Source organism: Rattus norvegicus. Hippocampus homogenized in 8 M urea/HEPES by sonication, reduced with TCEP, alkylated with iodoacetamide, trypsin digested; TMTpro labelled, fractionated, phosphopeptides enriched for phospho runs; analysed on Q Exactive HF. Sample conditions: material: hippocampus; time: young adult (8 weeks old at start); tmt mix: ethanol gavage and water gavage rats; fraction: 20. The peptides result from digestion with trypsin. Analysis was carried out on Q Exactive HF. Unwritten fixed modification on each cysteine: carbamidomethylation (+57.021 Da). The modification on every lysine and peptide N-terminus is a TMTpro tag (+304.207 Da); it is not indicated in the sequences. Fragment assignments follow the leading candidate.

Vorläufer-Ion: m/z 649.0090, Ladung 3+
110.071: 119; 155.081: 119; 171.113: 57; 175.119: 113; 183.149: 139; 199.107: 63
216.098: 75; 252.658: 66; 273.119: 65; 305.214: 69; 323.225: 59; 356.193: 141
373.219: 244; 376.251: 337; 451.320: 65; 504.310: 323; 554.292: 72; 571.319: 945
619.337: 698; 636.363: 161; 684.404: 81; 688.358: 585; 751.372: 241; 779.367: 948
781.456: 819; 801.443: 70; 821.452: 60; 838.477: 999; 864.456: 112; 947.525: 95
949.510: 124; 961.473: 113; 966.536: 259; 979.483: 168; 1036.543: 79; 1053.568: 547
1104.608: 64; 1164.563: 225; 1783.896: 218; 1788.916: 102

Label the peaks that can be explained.
175.119 y1 +R
373.219 y3 +PT
571.319 y5 +PT
684.404 y6 +L
781.456 y7 +P
838.477 y8 +G
966.536 y9 +Q
1053.568 y10 +S
376.251 b1 +A
504.310 b2 +Q
619.337 b3 +D
779.367 b4 +C
979.483 b6 +IS
1164.563 b8 +QG
356.193 y3-17
554.292 y5-17
821.452 y8-17
949.510 y9-17
1036.543 y10-17
961.473 b6-18
751.372 a4
155.081 internal GP
171.113 internal PT-28
199.107 internal PT
216.098 internal SQ
273.119 internal SQG
305.214 whole tag

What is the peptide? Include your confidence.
{"AQDCISQGPLPTPTR": 0.99}

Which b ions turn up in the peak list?
b1, b2, b3, b4, b6 and b8.

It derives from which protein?
Serine/threonine-protein kinase SIK3 (Sik3, M0RD40), residues 1117 to 1131 (shared; other genes: 2).

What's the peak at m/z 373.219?
That's y3 at m/z 373.219, in other words the last 3 residues (PTR), charge 1+.

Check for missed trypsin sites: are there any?
Zero.